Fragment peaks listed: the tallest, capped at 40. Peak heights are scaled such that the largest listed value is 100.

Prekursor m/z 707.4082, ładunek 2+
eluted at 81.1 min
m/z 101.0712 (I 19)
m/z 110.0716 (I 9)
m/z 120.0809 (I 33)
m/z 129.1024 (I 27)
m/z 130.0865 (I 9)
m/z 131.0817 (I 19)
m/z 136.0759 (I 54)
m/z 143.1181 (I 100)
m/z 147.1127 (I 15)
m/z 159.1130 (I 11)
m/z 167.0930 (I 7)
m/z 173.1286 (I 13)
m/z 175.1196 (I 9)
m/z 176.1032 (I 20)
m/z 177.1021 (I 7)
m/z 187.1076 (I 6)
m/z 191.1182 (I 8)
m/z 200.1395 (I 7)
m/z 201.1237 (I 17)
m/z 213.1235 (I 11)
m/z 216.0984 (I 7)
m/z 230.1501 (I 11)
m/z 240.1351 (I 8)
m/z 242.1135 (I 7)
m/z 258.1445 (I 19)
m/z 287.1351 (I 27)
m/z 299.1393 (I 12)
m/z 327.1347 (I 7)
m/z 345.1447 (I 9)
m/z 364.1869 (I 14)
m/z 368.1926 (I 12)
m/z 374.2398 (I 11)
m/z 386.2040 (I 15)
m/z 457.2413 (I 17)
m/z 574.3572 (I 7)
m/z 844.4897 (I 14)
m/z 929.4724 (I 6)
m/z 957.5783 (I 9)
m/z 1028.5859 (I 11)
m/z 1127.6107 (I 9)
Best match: [Carbamidomethyl]-LSQALGNVTVVQK (confidence 70%)
What each peak is:
m/z 101.0712 (I 19) (imm. Q)
m/z 110.0716 (I 9) (n/a)
m/z 120.0809 (I 33) (n/a)
m/z 129.1024 (I 27) (y1-H2O)
m/z 130.0865 (I 9) (y1-NH3)
m/z 131.0817 (I 19) (n/a)
m/z 136.0759 (I 54) (n/a)
m/z 143.1181 (I 100) (a1)
m/z 147.1127 (I 15) (y1)
m/z 159.1130 (I 11) (n/a)
m/z 167.0930 (I 7) (n/a)
m/z 173.1286 (I 13) (n/a)
m/z 175.1196 (I 9) (n/a)
m/z 176.1032 (I 20) (n/a)
m/z 177.1021 (I 7) (n/a)
m/z 187.1076 (I 6) (n/a)
m/z 191.1182 (I 8) (n/a)
m/z 200.1395 (I 7) (n/a)
m/z 201.1237 (I 17) (n/a)
m/z 213.1235 (I 11) (n/a)
m/z 216.0984 (I 7) (n/a)
m/z 230.1501 (I 11) (a2)
m/z 240.1351 (I 8) (b2-H2O)
m/z 242.1135 (I 7) (n/a)
m/z 258.1445 (I 19) (b2)
m/z 287.1351 (I 27) (int(SQA))
m/z 299.1393 (I 12) (n/a)
m/z 327.1347 (I 7) (n/a)
m/z 345.1447 (I 9) (n/a)
m/z 364.1869 (I 14) (n/a)
m/z 368.1926 (I 12) (b3-H2O)
m/z 374.2398 (I 11) (y3)
m/z 386.2040 (I 15) (b3)
m/z 457.2413 (I 17) (b4)
m/z 574.3572 (I 7) (y5)
m/z 844.4897 (I 14) (y8)
m/z 929.4724 (I 6) (n/a)
m/z 957.5783 (I 9) (y9)
m/z 1028.5859 (I 11) (n/a)
m/z 1127.6107 (I 9) (n/a)

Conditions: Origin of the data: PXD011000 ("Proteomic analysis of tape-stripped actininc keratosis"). The biological material was derived from Homo sapiens. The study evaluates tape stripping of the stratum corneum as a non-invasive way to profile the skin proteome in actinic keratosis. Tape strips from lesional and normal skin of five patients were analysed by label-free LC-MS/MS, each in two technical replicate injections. Conditions of this sample: material: skin stratum corneum (tape strip); clinical group: actinic keratosis lesion. Peptides were generated by digestion with trypsin. MS2 spectra: HCD, acquired on Q Exactive.